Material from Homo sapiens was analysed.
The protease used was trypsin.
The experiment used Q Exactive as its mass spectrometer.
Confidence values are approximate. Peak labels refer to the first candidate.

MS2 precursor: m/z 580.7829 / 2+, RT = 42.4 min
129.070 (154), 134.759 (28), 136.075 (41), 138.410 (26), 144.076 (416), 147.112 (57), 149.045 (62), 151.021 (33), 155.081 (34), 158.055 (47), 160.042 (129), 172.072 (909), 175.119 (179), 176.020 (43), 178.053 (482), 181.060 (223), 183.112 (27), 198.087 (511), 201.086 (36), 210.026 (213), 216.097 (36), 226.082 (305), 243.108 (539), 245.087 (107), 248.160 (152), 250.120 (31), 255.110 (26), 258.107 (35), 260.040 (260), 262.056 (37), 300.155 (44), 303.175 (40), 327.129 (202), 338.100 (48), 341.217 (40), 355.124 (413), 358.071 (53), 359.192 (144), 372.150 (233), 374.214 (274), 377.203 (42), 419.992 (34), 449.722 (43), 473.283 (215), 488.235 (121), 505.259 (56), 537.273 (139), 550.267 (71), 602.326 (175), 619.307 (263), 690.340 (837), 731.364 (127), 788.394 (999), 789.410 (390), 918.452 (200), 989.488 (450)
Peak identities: 147.11 (y1), 248.16 (y2), 377.20 (y3), 505.26 (y4), 619.31 (y5), 690.34 (y6), 789.41 (y7), 918.45 (y8), 989.49 (y9), 172.07 (b1), 243.11 (b2), 372.15 (b3), 359.19 (y3-H2O), 488.24 (y4-NH3), 226.08 (b2-NH3), 355.12 (b3-NH3), 144.08 (a1), 201.09 (internal-AE), 258.11 (internal-QE), 300.16 (internal-AEV)
Suggested sequence: (carb)-QAEVANQETK
Certainty: 0.90
Other possibilities: none close
PTMs: carbamylation on the N-terminus; Elemental formula: C46H77N15O20; Precursor error: +3.7 ppm; Backbone bonds with an ion: 9 of 9; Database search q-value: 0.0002; Protein: Non-histone chromosomal protein HMG-14 (HMGN1, P05114); Taxon: Homo sapiens; Stretches of unproven order: none